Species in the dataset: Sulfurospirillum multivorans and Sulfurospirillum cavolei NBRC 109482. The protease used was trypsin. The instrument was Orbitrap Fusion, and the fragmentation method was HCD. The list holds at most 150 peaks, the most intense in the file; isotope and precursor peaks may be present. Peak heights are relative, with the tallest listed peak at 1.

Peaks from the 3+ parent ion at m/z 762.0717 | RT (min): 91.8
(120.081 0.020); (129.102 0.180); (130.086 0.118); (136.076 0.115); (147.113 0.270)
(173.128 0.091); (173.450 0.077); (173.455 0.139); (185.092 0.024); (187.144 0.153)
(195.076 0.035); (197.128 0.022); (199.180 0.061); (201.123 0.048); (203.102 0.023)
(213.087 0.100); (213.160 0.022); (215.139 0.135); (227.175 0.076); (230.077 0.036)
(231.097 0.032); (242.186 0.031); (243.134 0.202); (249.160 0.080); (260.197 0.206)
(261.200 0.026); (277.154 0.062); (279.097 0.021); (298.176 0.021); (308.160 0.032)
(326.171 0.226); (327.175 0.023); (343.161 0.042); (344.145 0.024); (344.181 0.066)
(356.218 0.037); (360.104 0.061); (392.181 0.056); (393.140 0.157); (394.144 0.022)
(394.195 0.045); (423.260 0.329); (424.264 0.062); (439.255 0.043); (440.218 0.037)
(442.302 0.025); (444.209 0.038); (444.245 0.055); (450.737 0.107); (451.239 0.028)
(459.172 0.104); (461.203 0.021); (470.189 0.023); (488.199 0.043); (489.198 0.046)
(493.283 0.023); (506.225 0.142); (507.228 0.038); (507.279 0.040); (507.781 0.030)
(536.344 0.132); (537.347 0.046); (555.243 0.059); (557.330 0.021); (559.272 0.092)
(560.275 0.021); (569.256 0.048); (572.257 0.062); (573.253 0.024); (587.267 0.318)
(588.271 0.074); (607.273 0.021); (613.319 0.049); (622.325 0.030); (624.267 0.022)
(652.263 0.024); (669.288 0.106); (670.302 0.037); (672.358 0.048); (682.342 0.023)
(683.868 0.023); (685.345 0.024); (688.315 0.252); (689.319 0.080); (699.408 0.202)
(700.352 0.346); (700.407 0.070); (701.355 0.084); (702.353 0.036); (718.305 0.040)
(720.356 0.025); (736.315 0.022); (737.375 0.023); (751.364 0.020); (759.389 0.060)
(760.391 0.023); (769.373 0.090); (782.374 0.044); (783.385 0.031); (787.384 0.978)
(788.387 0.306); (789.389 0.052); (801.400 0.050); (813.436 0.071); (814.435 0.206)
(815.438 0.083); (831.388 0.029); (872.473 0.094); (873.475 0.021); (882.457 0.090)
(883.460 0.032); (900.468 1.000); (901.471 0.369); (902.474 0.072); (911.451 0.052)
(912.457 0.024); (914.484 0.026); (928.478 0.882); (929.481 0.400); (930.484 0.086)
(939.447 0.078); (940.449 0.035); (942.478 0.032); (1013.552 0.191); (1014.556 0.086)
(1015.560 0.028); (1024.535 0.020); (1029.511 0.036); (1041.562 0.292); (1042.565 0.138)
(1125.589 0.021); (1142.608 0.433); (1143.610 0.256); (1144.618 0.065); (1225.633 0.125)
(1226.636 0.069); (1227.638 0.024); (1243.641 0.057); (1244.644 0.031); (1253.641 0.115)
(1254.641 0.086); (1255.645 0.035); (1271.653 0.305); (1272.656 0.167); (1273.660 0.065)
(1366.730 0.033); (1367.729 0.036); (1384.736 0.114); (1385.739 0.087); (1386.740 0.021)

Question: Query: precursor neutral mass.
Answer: 2283.193 Da, found by subtracting 1.00728 from the m/z and multiplying the difference by 3.

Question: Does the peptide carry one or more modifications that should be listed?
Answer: No, there is none to report.

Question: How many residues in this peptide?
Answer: Its length is 19 residues.

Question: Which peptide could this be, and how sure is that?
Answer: SLKDDEVILETINDYLYIK, probability 99%

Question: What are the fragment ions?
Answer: 147.113 = y1; 260.197 = y2; 423.260 = y3; 536.344 = y4; 699.408 = y5; 814.435 = y6; 928.478 = y7; 1041.562 = y8; 1271.653 = y10; 1384.736 = y11; 201.123 = b2; 444.245 = b4; 559.272 = b5; 688.315 = b6; 787.384 = b7; 394.195 = b7^2+; 900.468 = b8; 450.737 = b8^2+; 1013.552 = b9; 507.279 = b9^2+; 1243.641 = b11; 622.325 = b11^2+; 129.102 = y1-H2O; 130.086 = y1-NH3; 242.186 = y2-H2O; 911.451 = y7-NH3; 1024.535 = y8-NH3; 1253.641 = y10-H2O; 1366.730 = y11-H2O; 683.868 = y11-H2O^2+; 670.302 = b6-H2O; 769.373 = b7-H2O; 882.457 = b8-H2O; 1225.633 = b11-H2O; 613.319 = b11-H2O^2+; 173.128 = a2; 759.389 = a7; 872.473 = a8; 1142.608 = precursor^2+; 187.144 = internal-TI-CO; 197.128 = internal-TI-H2O; 199.180 = internal-IL-CO; 203.102 = internal-ET-CO; 213.087 = internal-ET-H2O; 213.160 = internal-VI; 215.139 = internal-TI; 227.175 = internal-IL; 230.077 = internal-ND; 231.097 = internal-ET; 243.134 = internal-LE; 249.160 = internal-YL-CO; 277.154 = internal-YL; 279.097 = internal-DY; 326.171 = internal-LET-H2O; 343.161 = internal-IND; 344.145 = internal-DEV; 344.181 = internal-LET; 356.218 = internal-ILE; 360.104 = internal-DDE; 392.181 = internal-DYL; 393.140 = internal-NDY; 440.218 = internal-YLY; 444.209 = internal-TIND; 459.172 = internal-DDEV; 488.199 = internal-KDDE; 506.225 = internal-INDY; 555.243 = internal-DYLY; 136.076 = imm(Y); 261.200 = y2 isotope; 327.175 = internal-LET-H2O isotope; 394.144 = internal-NDY isotope; 424.264 = y3 isotope; 451.239 = b8^2+ isotope; 507.228 = internal-INDY isotope; 507.781 = b9^2+ isotope; 537.347 = y4 isotope; 560.275 = b5 isotope; 689.319 = b6 isotope; 700.407 = y5 isotope; 760.391 = a7 isotope; 788.387 = b7 isotope; 789.389 = b7 2nd isotope; 815.438 = y6 isotope; 873.475 = a8 isotope; 883.460 = b8-H2O isotope; 901.471 = b8 isotope; 902.474 = b8 2nd isotope; 912.457 = y7-NH3 isotope; 929.481 = y7 isotope; 930.484 = y7 2nd isotope; 1014.556 = b9 isotope; 1015.560 = b9 2nd isotope; 1042.565 = y8 isotope; 1226.636 = b11-H2O isotope; 1227.638 = b11-H2O 2nd isotope; 1244.644 = b11 isotope; 1254.641 = y10-H2O isotope; 1255.645 = y10-H2O 2nd isotope; 1272.656 = y10 isotope; 1273.660 = y10 2nd isotope; 1367.729 = y11-H2O isotope; 1385.739 = y11 isotope; 1386.740 = y11 2nd isotope

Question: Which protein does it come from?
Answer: Beta sliding clamp (dnaN, A0AA86AKS2, Sulfurospirillum multivorans), residues 81 to 99.